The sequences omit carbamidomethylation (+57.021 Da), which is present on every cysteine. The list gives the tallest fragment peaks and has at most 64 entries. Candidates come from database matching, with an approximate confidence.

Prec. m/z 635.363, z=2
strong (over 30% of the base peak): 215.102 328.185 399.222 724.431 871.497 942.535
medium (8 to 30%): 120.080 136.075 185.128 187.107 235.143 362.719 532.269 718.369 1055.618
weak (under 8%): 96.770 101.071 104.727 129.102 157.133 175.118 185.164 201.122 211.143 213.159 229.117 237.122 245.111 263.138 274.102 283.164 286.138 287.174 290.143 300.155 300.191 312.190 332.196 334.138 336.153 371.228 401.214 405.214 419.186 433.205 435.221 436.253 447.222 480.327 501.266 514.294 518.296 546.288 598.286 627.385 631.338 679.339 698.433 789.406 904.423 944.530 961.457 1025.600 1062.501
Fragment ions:
245.111 y2
401.214 y3
514.294 y4
627.385 y5
724.431 y6
362.719 y6++
871.497 y7
436.253 y7++
942.535 y8
1055.618 y9
215.102 b2
328.185 b3
399.222 b4
546.288 b5
1025.600 b9
187.107 a2
300.191 a3
371.228 a4
518.296 a5
157.133 internal-IA-CO
185.128 internal-IA
185.164 internal-VI-CO
211.143 internal-PL
213.159 internal-VI
332.196 internal-IAF
480.327 internal-PLLR
120.080 imm F
What it could be: {"DVIAFPLLRPE": 0.99}
PTMs: none
Elemental formula: C60H96N14O16
Theoretical neutral mass: 1268.7129 Da
Explained intensity: 75%
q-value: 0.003
Measured neutral mass: 1268.711 Da

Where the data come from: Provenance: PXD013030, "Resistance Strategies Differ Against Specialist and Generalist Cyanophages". Digestion enzyme: trypsin. Peptides were fragmented with HCD and the spectra were recorded on Q Exactive.